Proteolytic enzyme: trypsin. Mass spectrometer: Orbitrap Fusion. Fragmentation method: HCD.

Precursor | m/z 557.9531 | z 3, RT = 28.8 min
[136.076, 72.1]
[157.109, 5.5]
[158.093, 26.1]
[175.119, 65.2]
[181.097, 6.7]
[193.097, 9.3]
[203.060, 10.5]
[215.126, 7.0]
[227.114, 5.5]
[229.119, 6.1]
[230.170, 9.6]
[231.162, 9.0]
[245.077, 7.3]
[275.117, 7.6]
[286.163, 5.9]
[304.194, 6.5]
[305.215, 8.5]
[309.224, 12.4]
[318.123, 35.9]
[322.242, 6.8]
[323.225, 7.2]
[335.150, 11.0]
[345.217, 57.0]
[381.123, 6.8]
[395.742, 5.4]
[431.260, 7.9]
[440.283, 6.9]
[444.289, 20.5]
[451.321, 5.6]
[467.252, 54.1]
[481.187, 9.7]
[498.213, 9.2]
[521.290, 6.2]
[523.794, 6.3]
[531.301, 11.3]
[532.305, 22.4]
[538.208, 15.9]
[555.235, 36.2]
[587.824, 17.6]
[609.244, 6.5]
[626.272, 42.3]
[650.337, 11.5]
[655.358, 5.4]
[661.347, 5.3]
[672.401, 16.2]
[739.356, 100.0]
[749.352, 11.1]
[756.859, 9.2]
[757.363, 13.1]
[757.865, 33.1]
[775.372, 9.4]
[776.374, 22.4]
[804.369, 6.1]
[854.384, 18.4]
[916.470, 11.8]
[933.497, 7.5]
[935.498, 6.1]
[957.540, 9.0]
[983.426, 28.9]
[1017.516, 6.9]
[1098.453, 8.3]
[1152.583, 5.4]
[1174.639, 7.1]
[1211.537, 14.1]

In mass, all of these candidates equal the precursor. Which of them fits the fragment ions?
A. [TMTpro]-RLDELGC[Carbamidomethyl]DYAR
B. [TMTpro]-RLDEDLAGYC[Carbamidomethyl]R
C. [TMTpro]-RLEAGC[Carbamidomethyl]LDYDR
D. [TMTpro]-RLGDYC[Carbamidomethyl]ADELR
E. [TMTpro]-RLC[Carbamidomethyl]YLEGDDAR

B, which is [TMTpro]-RLDEDLAGYC[Carbamidomethyl]R.

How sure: high, 99%
Fragment annotation:
  136.076 imm. Y
  157.109 y1-H2O
  158.093 y1-NH3
  175.119 y1
  229.119 internal LD
  231.162 b1^2
  245.077 internal DE
  305.215 cleaved tag
  318.123 y2-NH3
  335.150 y2
  345.217 b3^2
  381.123 internal GYC[Carbamidomethyl]
  467.252 b5^2
  481.187 y3-NH3
  498.213 y3
  523.794 b6^2
  538.208 y4-NH3
  555.235 y4
  587.824 b8^2
  609.244 y5-NH3
  626.272 y5
  672.401 b3-NH3
  739.356 y6
  854.384 y7
  916.470 b5-NH3
  933.497 b5
  983.426 y8
  1098.453 y9
  1174.639 b8
  1211.537 y10